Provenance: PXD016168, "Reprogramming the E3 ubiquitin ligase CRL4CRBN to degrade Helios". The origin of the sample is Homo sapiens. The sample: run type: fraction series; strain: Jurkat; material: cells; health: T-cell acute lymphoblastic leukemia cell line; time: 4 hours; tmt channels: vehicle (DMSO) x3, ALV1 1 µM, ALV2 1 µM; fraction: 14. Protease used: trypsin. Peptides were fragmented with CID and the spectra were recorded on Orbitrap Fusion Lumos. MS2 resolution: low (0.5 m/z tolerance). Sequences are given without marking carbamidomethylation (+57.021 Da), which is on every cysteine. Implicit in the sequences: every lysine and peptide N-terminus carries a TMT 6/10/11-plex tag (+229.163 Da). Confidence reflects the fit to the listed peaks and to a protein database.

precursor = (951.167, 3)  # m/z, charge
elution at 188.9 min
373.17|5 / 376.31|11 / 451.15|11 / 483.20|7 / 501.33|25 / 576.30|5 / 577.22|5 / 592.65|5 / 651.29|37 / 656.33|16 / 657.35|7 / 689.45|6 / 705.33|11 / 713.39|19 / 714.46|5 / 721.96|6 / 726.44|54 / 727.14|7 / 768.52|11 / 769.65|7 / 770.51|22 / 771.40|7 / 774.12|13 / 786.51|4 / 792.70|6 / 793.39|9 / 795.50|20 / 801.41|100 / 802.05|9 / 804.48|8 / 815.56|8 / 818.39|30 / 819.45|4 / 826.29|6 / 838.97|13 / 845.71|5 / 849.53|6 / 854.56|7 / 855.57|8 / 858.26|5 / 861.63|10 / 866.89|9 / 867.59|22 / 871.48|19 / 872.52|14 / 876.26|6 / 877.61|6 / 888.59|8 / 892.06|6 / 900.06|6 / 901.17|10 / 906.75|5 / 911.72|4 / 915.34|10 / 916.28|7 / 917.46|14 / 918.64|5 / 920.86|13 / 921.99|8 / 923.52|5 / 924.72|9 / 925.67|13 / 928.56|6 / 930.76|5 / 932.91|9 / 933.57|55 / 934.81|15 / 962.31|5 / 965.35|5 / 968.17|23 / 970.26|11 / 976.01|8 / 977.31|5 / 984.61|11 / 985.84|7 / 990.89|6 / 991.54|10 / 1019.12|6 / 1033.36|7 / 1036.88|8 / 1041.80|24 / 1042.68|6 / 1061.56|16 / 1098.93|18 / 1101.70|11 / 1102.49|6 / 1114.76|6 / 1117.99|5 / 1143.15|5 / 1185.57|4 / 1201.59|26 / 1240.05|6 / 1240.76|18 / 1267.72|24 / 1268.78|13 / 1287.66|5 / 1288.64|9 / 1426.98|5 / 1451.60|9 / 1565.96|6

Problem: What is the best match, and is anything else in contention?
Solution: LTGPGLSEGPEPSISVMVTGGPWPTR - confident

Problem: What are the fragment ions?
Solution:
373.17 → y3
656.33 → y5
713.39 → y6
770.51 → y7
871.48 → y8
1101.70 → y10
1287.66 → y12
793.39 → y15++
501.33 → b3
768.52 → b6
855.57 → b7
984.61 → b8
1267.72 → b11
726.44 → b13++
1041.80 → b19++
1288.64 → b24++
925.67 → y18-H2O++
774.12 → b14-H2O++
1098.93 → b21++ or y21++
657.35 → y5 13C
714.46 → y6 13C
771.40 → y7 13C
1268.78 → b11 13C

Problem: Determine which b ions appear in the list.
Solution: b3, b6, b7, b8, b11, b13, b19 and b24.

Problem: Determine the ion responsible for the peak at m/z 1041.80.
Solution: m/z 1041.80 is b19++: the first 19 residues (LTGPGLSEGPEPSISVMVT), charge 2+.